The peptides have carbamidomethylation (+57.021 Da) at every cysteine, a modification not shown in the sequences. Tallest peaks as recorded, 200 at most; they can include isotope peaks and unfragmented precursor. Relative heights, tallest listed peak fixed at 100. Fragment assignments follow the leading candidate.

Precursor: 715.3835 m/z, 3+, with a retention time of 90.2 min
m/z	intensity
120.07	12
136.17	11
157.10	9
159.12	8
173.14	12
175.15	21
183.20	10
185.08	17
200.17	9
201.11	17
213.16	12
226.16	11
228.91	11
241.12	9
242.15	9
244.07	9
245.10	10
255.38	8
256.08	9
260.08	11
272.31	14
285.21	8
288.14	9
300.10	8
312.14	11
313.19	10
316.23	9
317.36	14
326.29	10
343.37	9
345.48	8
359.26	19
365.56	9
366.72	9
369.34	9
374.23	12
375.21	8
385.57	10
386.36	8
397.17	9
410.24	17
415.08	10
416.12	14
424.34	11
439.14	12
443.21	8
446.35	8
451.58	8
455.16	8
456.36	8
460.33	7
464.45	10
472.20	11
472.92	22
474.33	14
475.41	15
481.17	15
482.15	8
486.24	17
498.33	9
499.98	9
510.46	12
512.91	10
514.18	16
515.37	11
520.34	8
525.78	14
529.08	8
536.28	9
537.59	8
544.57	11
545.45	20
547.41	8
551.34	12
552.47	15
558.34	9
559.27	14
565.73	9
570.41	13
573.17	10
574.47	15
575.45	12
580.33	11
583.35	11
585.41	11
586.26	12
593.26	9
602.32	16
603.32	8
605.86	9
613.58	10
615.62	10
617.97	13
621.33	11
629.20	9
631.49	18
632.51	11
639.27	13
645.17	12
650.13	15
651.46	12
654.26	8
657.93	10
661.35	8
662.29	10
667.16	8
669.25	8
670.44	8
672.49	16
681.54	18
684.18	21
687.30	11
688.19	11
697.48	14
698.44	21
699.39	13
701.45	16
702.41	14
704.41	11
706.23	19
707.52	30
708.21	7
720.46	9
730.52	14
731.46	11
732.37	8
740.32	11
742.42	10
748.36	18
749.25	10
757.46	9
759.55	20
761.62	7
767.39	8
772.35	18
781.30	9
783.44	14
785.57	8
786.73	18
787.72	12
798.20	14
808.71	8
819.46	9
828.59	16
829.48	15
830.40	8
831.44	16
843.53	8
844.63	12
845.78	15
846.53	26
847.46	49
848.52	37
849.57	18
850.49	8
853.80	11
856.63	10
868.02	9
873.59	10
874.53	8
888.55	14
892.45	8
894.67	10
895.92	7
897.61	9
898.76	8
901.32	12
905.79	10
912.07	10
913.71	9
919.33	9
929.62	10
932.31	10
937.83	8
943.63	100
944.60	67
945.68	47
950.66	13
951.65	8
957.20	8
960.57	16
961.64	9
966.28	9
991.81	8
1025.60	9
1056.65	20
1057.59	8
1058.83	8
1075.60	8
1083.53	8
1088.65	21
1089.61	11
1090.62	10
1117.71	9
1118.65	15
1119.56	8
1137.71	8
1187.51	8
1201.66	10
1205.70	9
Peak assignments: 175.15 is y(1), 272.31 is y(2), 631.49 is y(5), 759.55 is y(7), 846.53 is y(8), 943.63 is y(9), 1056.65 is y(10), 529.08 is y(10)++, 443.21 is b(4), 514.18 is b(5), 661.35 is b(6), 748.36 is b(7), 847.46 is b(8), 1088.65 is b(10), 1201.66 is b(11), 757.46 is b(15)++, 960.57 is b(9) or y(18)++, 120.07 is imm. F, 749.25 is b(7) isotope, 944.60 is y(9) isotope, 1057.59 is y(10) isotope, 1089.61 is b(10) isotope
Rank 1: HSAM[Oxidation]AFSVLQIPSGAFVLPR [0.99]
Modifications: oxidation on M4; Molecular formula: C98H154N26O26S; Theoretical neutral mass: 2143.1248 Da; Mass error: +1.8 ppm; Bond coverage: 12 of 19; Species: Toxoplasma gondii; Residues whose order the peaks leave open: H1-M4, L9-Q10, G14-A15, F16-L18

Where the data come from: Species sampled: Toxoplasma gondii. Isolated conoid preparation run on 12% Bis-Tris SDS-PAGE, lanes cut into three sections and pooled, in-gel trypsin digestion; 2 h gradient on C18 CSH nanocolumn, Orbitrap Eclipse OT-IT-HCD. The proteins were cleaved with trypsin. The instrument was Orbitrap Eclipse. The fragment scans are low resolution (about ±0.5 m/z).